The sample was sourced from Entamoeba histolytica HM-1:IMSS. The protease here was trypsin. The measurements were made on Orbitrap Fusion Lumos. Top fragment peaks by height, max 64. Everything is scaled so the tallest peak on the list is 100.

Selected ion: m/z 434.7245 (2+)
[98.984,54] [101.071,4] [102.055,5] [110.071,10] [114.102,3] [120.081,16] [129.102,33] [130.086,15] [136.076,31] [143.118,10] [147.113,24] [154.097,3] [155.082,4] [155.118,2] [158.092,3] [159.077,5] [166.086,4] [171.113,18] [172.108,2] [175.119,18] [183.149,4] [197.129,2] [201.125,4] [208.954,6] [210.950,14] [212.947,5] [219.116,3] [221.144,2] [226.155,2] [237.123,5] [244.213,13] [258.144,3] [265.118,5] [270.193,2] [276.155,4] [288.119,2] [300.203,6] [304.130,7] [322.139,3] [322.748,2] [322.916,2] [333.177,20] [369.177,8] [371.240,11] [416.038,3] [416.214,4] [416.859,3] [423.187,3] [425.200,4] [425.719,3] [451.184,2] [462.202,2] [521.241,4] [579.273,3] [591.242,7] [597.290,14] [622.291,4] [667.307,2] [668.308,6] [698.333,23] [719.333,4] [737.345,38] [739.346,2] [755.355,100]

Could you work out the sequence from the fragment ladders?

The precursor ion (m/z 434.7245, charge 2+) has a neutral mass of 867.434 Da.

y ions in order from the C-terminus, measured from water plus a proton (19.018):
y1 147.113: +128.095 = K
y2 276.155: +129.042 = E
y3 333.177: +57.022 = G
y5 597.290: +264.113 = tentatively T + Y, order unknown
y6 698.333: +101.043 = T
y7 755.355: +57.022 = G
Step from the last y ion to MH+: 113.09 = L/I

Putting the steps together: LGT(264.113 Da)GEK. This is not a full sequence. Each L may be isoleucine.

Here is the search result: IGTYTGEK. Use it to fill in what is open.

264.113 Da is YT, whose residues add up to 264.111.
Its calculated mass is 867.434 Da, and the precursor gives 867.434.

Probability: 0.99
Assigned peaks:
m/z 102.055: immonium E
m/z 129.102: y1-H2O
m/z 130.086: y1-NH3
m/z 136.076: immonium Y
m/z 143.118: a2
m/z 147.113: y1
m/z 159.077: int. GT
m/z 171.113: b2
m/z 237.123: int. TY-CO
m/z 258.144: y2-H2O
m/z 265.118: int. TY
m/z 276.155: y2
m/z 288.119: int. TGE
m/z 304.130: int. GTY-H2O
m/z 322.139: int. GTY
m/z 333.177: y3
m/z 369.177: y7-H2O^2+
m/z 416.214: y4-H2O
m/z 423.187: int. GTYT
m/z 425.719: precursor-H2O^2+
m/z 451.184: int. YTGE
m/z 579.273: y5-H2O
m/z 597.290: y5
m/z 698.333: y6
m/z 737.345: y7-H2O
m/z 755.355: y7